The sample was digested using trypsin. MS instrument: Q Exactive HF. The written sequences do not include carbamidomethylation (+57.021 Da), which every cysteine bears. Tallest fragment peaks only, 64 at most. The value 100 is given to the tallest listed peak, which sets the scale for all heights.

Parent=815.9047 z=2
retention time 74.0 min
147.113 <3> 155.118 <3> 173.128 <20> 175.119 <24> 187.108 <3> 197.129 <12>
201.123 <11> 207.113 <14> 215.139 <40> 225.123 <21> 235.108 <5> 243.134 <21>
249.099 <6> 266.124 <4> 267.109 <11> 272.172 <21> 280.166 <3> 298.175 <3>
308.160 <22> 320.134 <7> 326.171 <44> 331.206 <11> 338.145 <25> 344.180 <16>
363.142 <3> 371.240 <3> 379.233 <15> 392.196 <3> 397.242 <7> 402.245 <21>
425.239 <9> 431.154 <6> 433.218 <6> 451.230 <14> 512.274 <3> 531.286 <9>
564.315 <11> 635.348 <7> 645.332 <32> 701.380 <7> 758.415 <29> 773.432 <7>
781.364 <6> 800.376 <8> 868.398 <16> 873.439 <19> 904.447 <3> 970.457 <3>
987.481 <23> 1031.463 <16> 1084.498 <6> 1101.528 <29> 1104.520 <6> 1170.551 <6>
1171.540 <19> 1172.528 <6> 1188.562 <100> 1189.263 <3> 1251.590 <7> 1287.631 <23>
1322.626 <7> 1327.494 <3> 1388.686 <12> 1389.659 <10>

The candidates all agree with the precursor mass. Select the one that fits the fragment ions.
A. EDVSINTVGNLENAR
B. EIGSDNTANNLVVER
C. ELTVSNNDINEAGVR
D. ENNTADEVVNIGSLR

Result: C, ELTVSNNDINEAGVR.

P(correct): 99%
Peak assignments: 173.128 TV-CO internal; 175.119 y1; 187.108 VS internal; 201.123 TV internal; 215.139 a2; 225.123 b2-H2O; 243.134 b2; 326.171 b3-H2O; 331.206 y3; 344.180 b3; 402.245 y4; 425.239 b4-H2O; 431.154 SNND internal; 512.274 b5-H2O; 531.286 y5; 645.332 y6; 758.415 y7; 873.439 y8; 970.457 y9-NH3; 987.481 y9; 1084.498 y10-NH3; 1101.528 y10; 1170.551 y11-H2O; 1171.540 y11-NH3; 1188.562 y11; 1287.631 y12; 1388.686 y13